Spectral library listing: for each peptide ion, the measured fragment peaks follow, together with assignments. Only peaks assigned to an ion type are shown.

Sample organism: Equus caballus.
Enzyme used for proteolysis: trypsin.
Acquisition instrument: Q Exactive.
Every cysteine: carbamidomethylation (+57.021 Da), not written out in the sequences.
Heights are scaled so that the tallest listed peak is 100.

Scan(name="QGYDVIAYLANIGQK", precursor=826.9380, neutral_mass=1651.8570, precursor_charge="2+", ms2=[(136.076, 100, "Imm-Y"), (447.150, 60, "b4-NH3"), (332.193, 44, "y3"), (446.167, 37, "b4-H2O"), (977.540, 36, "y9"), (332.124, 31, "b3-NH3"), (186.087, 31, "b2"), (129.102, 30, "y1-H2O"), (445.277, 26, "y4"), (1090.629, 25, "y10"), (630.355, 22, "y6"), (336.118, 20, "internal GYD"), (147.113, 19, "y1"), (906.501, 19, "y8"), (743.440, 19, "y7"), (559.319, 18, "y5"), (349.150, 17, "b3"), (348.190, 16, "internal IAY"), (546.219, 15, "b5-NH3"), (168.076, 13, "b2-H2O"), (299.170, 13, "internal LAN"), (464.177, 9, "b4"), (258.144, 8, "y2-NH3")])
Est. probability: 0.99